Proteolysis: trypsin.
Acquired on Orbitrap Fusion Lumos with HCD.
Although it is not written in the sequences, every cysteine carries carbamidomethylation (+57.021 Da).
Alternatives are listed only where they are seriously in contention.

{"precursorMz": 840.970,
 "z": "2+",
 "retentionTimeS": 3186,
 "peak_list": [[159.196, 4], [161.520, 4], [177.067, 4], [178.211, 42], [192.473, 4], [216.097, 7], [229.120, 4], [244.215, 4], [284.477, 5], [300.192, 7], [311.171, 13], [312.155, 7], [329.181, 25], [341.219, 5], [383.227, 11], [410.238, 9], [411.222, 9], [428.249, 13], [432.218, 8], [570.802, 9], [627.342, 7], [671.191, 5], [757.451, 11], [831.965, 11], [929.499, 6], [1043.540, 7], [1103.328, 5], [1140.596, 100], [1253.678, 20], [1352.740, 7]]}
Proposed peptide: QSLVLPNGDILVAEGR
Chance of being right: 99%
Mods: none; Calculated monoisotopic mass: 1679.9206 Da; Share of listed intensity explained: 74%; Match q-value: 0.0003; Neutral mass: 1679.925 Da
Peaks accounted for: 1140.596 y11, 329.181 b3, 1253.678 y12, 428.249 b4, 311.171 b3-H2O, 831.965 p-H2O++, 757.451 y7, 570.802 y11++, 410.238 b4-H2O, 411.222 b4-NH3, 432.218 y4, 1352.740 y13, 216.097 b2, 300.192 internal SLV, 1043.540 y10, 627.342 y12++, 312.155 b3-NH3, 929.499 y9